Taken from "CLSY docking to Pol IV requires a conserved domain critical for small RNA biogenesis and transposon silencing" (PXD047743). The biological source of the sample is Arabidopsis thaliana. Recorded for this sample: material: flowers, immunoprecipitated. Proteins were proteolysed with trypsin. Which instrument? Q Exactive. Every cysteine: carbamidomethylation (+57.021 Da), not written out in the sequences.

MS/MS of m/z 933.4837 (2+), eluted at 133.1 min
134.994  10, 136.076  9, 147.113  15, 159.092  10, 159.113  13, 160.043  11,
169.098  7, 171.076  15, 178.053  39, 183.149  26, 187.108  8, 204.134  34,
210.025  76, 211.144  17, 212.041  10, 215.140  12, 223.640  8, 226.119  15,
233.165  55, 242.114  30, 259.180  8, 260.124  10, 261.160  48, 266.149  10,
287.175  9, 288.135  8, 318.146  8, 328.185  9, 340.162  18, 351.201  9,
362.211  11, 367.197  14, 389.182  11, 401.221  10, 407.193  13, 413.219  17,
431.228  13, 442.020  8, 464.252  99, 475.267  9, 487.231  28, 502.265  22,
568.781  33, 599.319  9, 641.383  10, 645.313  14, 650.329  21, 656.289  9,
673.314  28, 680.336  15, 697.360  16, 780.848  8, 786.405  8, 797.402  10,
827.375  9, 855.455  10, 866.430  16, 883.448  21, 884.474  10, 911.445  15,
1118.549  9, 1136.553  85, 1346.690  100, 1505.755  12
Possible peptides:
#1 FLTSAPLPQNFWPYGK (0.99)
Calculated mass: 1864.9512 Da; Explained intensity: 63%; Bonds covered: 11 of 15; Neutral mass: 1864.953 Da
Marked peaks: 1346.690: y11, 464.252: y4, 1136.553: y9, 233.165: a2, 261.160: b2, 204.134: y2, 568.781: y9^2+, 242.114: internal TSA-18, 673.314: internal PQNFW, 487.231: internal PQNF, 183.149: internal PL-28, 502.265: b5-18, 650.329: y5, 340.162: internal PQN, 211.144: internal PL, 226.119: internal PQ, 911.445: y7, 147.113: y1, 367.197: y3, 431.228: b4-18, 215.140: internal LT, 362.211: b3, 260.124: internal TSA, 159.092: immonium W, 797.402: y6, 599.319: b6-18, 136.076: immonium Y, 187.108: y2-17, 318.146: internal PYG, 169.098: internal AP